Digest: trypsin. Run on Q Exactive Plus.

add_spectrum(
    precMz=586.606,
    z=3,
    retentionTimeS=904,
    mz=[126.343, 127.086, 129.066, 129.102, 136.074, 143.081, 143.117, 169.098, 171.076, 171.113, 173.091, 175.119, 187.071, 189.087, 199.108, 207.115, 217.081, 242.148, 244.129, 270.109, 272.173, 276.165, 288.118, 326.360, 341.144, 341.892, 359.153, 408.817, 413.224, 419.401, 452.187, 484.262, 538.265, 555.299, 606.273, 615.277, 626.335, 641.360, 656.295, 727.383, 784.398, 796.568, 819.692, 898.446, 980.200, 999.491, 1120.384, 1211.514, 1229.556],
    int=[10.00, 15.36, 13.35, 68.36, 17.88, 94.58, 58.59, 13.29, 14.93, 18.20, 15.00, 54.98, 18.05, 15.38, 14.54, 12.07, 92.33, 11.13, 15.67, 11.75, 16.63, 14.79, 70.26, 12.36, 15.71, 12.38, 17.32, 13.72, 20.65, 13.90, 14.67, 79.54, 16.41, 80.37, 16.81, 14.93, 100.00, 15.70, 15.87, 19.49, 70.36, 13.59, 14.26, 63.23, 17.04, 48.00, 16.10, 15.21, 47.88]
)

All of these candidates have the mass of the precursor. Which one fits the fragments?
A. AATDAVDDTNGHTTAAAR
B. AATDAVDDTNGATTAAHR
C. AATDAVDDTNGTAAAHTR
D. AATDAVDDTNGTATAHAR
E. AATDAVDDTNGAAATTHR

(C)
b and y ion matches: 10 for A, 11 for B, 16 for C, 12 for D and 12 for E.

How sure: 0.99
Ions assigned: [(143.081, "b2"), (143.117, "AV-CO internal"), (171.113, "AV internal"), (173.091, "AT internal"), (175.119, "y1"), (187.071, "DA internal"), (189.087, "TD-CO internal"), (207.115, "y3^2"), (217.081, "TD internal"), (244.129, "b3"), (270.109, "ATD-H2O internal"), (276.165, "y2"), (288.118, "ATD internal"), (341.144, "b4-H2O"), (359.153, "b4"), (413.224, "y3"), (484.262, "y4"), (538.265, "y5-NH3"), (555.299, "y5"), (606.273, "y12-H2O^2"), (615.277, "y12^2"), (626.335, "y6"), (656.295, "y13-NH3^2"), (727.383, "y7"), (784.398, "y8"), (898.446, "y9"), (999.491, "y10"), (1229.556, "y12")]